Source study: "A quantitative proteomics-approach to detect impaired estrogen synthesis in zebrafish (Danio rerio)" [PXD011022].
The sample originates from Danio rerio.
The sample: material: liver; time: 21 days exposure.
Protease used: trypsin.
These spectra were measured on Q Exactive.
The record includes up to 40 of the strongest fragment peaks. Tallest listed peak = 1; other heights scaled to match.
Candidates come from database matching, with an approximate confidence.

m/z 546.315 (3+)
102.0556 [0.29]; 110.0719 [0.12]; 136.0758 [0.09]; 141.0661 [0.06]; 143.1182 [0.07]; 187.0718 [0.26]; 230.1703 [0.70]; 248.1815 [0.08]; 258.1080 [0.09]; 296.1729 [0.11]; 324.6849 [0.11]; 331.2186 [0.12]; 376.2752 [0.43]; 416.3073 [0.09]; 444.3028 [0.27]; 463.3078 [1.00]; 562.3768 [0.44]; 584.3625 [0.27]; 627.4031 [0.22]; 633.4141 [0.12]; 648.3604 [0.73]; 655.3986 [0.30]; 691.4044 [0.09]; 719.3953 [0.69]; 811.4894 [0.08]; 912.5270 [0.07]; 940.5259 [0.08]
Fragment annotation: 376.2752 y1, 463.3078 y2, 562.3768 y3, 633.4141 y4, 331.2186 b1, 444.3028 b2, 648.3604 b4, 719.3953 b5, 584.3625 b4-CH4SO, 655.3986 b5-CH4SO, 811.4894 b7-CH4SO, 940.5259 b8-CH4SO, 416.3073 a2, 691.4044 a5, 187.0718 internal GE, 258.1080 internal GEA, 102.0556 immonium E, 230.1703 intact tag
Ranked matches: {"[TMT6plex]-TIM[Oxidation]GAVGEAVSK[TMT6plex]": "near certain, 99%"}
PTMs: a TMT 6/10/11-plex tag on the N-terminus, oxidation on M3 and a TMT 6/10/11-plex tag on K12
Share of listed intensity explained: 87%
Bonds covered: 8 of 11
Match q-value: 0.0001
Source protein: Hemoglobin subunit alpha (hbaa1, Q803Z5)
Protein's organism: Danio rerio
Precursor neutral mass: 1635.923 Da